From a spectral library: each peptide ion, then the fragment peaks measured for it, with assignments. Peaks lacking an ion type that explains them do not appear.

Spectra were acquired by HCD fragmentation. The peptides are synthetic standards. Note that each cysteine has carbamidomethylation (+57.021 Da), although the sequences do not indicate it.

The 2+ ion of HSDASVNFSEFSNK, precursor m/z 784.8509
110.07[100.00] H immonium
120.08[34.57] F immonium
129.10[31.10] y(1)-H2O
130.09[8.83] y(1)-NH3
147.11[10.83] y(1)
197.10[8.75] a(2)
202.08[3.41] internal-SN
207.09[2.93] b(2)-H2O
214.12[3.13] internal-VN
217.08[4.80] internal-SE
225.10[32.35] b(2)
234.12[4.24] internal-NF-CO
235.11[4.93] internal-FS
244.13[9.67] y(2)-NH3
261.15[17.30] y(2)
262.12[6.98] internal-NF
274.10[3.53] internal-SDA
301.15[4.06] internal-SVN
322.11[6.10] b(3)-H2O
331.14[5.36] internal-NFS-H2O
340.12[13.11] b(3)
346.14[5.18] internal-FSE-H2O
348.19[21.90] y(3)
349.15[3.05] internal-NFS
364.15[5.54] internal-FSE
383.16[3.56] a(4)
411.16[9.28] b(4)
480.18[12.70] b(5)-H2O
495.25[18.48] y(4)
498.19[7.95] b(5)
569.27[5.32] a(6)
579.25[10.19] b(6)-H2O
597.26[10.71] b(6)
624.30[6.30] y(5)
693.29[8.11] b(7)-H2O
775.85[3.47] prec-H2O 2+
840.36[3.59] b(8)-H2O
858.38[10.33] b(8)
927.39[7.28] b(9)-H2O
945.40[3.22] b(9)
972.44[8.31] y(8)
1056.43[6.90] b(10)-H2O
1074.45[10.06] b(10)
1344.59[4.18] y(12)
1431.63[4.29] y(13)
ID confidence: confident, 99%